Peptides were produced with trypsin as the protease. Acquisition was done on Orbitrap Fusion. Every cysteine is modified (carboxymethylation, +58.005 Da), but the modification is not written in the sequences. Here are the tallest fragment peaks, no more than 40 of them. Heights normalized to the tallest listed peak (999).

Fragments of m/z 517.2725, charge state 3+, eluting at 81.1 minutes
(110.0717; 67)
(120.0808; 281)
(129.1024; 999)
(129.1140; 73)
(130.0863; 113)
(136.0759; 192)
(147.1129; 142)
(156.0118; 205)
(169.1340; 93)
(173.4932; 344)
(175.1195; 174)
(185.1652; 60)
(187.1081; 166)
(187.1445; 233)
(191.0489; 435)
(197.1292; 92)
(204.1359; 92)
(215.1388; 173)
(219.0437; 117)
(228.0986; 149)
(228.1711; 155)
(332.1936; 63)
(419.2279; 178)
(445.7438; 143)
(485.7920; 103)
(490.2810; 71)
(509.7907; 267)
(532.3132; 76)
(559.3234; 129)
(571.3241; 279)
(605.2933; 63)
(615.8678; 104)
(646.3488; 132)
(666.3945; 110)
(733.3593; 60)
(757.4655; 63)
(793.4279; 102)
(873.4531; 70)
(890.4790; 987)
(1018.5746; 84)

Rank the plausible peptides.
GCTIVKPFNLSQGK
Est. probability: 0.99

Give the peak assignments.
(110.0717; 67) [unknown]
(120.0808; 281) [Imm-F]
(129.1024; 999) [y1-18]
(129.1140; 73) [unknown]
(130.0863; 113) [y1-17]
(136.0759; 192) [unknown]
(147.1129; 142) [y1]
(156.0118; 205) [unknown]
(169.1340; 93) [unknown]
(173.4932; 344) [unknown]
(175.1195; 174) [unknown]
(185.1652; 60) [unknown]
(187.1081; 166) [y2-17]
(187.1445; 233) [internal TI-28]
(191.0489; 435) [a2]
(197.1292; 92) [internal TI-18]
(204.1359; 92) [y2]
(215.1388; 173) [internal TI]
(219.0437; 117) [b2]
(228.0986; 149) [unknown]
(228.1711; 155) [internal VK]
(332.1936; 63) [y3]
(419.2279; 178) [y4]
(445.7438; 143) [y8(2+)]
(485.7920; 103) [unknown]
(490.2810; 71) [unknown]
(509.7907; 267) [y9(2+)]
(532.3132; 76) [y5]
(559.3234; 129) [y10(2+)]
(571.3241; 279) [unknown]
(605.2933; 63) [unknown]
(615.8678; 104) [y11(2+)]
(646.3488; 132) [y6]
(666.3945; 110) [y12(2+)]
(733.3593; 60) [unknown]
(757.4655; 63) [unknown]
(793.4279; 102) [y7]
(873.4531; 70) [y8-17]
(890.4790; 987) [y8]
(1018.5746; 84) [y9]

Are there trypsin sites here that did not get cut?
No missed cleavages.